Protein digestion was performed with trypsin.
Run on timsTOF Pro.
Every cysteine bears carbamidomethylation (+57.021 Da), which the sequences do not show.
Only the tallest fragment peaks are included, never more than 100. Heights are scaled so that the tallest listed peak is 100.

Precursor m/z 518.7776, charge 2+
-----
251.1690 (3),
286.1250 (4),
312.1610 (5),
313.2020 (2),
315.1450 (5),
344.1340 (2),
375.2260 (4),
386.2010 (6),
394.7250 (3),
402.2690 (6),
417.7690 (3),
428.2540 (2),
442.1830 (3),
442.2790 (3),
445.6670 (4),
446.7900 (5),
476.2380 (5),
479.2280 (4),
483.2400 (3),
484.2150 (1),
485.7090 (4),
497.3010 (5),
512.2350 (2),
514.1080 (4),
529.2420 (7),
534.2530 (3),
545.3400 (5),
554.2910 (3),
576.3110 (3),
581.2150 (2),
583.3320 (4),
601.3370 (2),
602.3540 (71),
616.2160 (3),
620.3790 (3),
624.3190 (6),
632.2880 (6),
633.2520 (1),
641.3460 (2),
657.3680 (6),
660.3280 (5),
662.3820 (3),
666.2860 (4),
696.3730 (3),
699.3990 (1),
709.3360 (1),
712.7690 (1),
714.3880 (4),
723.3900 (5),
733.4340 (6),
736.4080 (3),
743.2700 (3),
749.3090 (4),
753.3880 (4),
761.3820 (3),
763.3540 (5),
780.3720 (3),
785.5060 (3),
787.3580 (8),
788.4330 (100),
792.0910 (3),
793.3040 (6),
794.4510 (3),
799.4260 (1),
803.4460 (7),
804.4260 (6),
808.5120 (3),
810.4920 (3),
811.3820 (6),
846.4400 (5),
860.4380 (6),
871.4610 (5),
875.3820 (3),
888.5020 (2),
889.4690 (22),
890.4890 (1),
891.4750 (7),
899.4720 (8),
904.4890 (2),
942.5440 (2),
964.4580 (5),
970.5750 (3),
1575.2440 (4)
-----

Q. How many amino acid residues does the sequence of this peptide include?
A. A total of 9 residues.

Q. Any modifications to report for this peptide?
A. No, none.

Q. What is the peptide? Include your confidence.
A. FTWGAVDLK - probable

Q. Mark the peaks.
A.
ion	m/z
internal-WGA	315.1450
y3	375.2260
y7-NH3++	386.2010
y7++	394.7250
y5	545.3400
y6	602.3540
y7	788.4330
y8-H2O	871.4610
y8	889.4690

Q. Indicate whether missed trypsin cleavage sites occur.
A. Zero.

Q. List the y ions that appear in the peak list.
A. y3, y5, y6, y7 and y8.

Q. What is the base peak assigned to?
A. m/z 788.4330 = y7; the last 7 residues (WGAVDLK), charge 1+.